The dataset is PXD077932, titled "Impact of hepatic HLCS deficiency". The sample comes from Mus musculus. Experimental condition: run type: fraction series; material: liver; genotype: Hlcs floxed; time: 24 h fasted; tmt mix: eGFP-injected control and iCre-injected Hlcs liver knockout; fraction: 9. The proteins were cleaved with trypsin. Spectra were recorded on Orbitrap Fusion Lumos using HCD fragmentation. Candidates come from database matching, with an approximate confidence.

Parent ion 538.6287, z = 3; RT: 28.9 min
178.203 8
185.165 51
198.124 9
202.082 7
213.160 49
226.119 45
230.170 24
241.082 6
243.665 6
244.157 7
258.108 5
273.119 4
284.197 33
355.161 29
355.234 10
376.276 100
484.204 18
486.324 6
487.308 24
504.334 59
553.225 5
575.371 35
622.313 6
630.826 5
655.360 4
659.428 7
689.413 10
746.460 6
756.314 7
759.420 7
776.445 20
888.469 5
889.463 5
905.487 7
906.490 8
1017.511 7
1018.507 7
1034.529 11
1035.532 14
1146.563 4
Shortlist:
1. VLAAPQEESNAQK[+229.1629] - secure, 99%
Modifications: a TMT 6/10/11-plex tag on K13
Chemical formula: C66[13C]4H117N18[15N]O24
Monoisotopic mass: 1612.8623 Da
Mass error: +1.2 ppm
Bonds covered: 10 of 12
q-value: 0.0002
Source protein: Lipid droplet-associated hydrolase (Ldah, Q8BVA5)
Protein positions: 94-106
Precursor neutral mass: 1612.864 Da
Order not fixed by the main ion series: V1-L2, P5-Q6
Peak identities: 185.165 [a2+] | 198.124 [internal-PQ-CO] | 202.082 [internal-SN] | 213.160 [b2+] | 226.119 [internal-PQ] | 230.170 [tag ion] | 244.157 [y2-NH3++] | 258.108 [internal-QE] | 273.119 [internal-SNA] | 284.197 [b3+] | 355.161 [internal-PQE] | 355.234 [b4+] | 376.276 [y1+] | 484.204 [internal-PQEE] | 486.324 [y2-H2O+] | 487.308 [y2-NH3+] | 504.334 [y2+] | 575.371 [y3+] | 689.413 [y4+] | 759.420 [y5-NH3+] | 776.445 [y5+] | 888.469 [y6-NH3+] | 905.487 [y6+] | 1017.511 [y7-NH3+] | 1018.507 [y7-NH3+ isotope] | 1034.529 [y7+] | 1035.532 [y7+ isotope]